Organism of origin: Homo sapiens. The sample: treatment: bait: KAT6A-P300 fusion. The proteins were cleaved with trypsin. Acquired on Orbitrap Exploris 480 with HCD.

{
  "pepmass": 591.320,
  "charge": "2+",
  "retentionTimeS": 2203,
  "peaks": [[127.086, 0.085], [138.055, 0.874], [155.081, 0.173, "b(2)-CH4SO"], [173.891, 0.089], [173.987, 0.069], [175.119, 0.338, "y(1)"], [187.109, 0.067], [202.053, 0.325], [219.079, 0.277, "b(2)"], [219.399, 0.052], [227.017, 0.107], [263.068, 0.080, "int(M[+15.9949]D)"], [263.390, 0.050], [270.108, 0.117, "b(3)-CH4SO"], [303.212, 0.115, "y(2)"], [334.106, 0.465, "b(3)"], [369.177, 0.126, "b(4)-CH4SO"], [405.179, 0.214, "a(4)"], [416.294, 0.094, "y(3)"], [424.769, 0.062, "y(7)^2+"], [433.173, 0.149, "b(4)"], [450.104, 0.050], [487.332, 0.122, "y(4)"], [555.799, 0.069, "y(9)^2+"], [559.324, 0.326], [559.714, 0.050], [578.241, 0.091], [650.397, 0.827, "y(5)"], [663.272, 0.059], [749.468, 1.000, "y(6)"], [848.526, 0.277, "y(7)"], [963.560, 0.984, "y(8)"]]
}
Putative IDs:
* AM[+15.9949]DVVYALKR, 0.99
Modifications: oxidation on M2 | Chemical formula: C52H88N14O15S | Explained intensity: 71% | Protein match: Histone H4 (H4C1, P62805) | Residues: 84-93 | Organism: Homo sapiens | Neutral mass: 1180.625 Da | Termini: one end was not made by the enzyme